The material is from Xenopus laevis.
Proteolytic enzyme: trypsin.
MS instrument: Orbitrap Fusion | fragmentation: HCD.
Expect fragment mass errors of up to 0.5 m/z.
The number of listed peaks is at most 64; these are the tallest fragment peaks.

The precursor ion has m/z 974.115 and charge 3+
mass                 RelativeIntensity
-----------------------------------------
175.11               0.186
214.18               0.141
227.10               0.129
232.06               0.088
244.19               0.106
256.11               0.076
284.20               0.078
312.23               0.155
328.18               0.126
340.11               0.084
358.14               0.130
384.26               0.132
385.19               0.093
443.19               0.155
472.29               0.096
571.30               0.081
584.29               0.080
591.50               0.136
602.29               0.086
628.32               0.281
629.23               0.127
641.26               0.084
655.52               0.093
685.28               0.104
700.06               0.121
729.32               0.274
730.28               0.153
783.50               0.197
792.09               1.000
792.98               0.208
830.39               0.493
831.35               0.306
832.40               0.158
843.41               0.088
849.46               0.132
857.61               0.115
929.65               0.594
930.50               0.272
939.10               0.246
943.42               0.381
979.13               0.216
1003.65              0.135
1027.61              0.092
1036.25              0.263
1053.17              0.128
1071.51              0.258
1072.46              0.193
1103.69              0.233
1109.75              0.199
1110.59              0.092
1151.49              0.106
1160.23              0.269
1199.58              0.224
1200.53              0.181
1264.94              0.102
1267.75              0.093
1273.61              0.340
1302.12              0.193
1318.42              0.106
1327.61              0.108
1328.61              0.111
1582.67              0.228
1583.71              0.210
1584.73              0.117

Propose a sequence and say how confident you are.
SGSSGPETFNVGSMPSAQQQLTTGQMHR
Certainty: 99%

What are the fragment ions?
{"175.11": "y1+", "232.06": "b3+", "312.23": "y2+", "358.14": "b5-H2O+", "443.19": "y3+", "472.29": "y8++", "571.30": "y4+", "584.29": "b7-H2O+", "602.29": "b7+", "628.32": "y5+", "629.23": "y5+ M+1", "685.28": "b8-H2O+", "700.06": "y12++", "729.32": "y6+", "730.28": "y6+ M+1", "792.09": "y14++", "830.39": "y7+", "831.35": "y7+ M+1", "857.61": "y15++", "929.65": "y17++", "943.42": "y8+", "979.13": "y18++", "1036.25": "y19++", "1071.51": "y9+", "1072.46": "y9+ M+1", "1109.75": "y20++", "1160.23": "y21++", "1199.58": "y10+", "1200.53": "y10+ M+1", "1327.61": "y11+", "1328.61": "y11+ M+1", "1582.67": "y14+", "1583.71": "y14+ M+1"}

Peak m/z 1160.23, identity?
It is y21++ at m/z 1160.23: the last 21 residues (TFNVGSMPSAQQQLTTGQMHR), charge 2+.

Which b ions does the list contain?
b3 and b7.

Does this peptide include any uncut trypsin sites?
Zero.